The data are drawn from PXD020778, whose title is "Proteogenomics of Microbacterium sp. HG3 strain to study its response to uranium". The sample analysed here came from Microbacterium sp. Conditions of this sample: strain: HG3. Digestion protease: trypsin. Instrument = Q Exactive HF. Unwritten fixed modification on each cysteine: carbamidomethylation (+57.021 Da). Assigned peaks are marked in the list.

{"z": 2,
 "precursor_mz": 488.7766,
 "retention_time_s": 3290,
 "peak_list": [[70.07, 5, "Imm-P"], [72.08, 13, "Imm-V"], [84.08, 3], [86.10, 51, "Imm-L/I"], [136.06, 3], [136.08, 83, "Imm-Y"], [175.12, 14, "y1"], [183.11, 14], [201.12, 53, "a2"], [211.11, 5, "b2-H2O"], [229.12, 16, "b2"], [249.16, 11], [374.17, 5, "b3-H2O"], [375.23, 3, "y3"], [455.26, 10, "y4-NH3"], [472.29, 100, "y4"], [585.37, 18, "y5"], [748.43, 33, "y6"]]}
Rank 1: EVYLPLSR
Chance of being right: 99%
Molecular formula: C45H73N11O13 | Calculated mass: 975.5389 Da | Precursor mass error: -0.3 ppm | Explained intensity: 93% | Order not fixed by the main ion series: E1-V2, L6-S7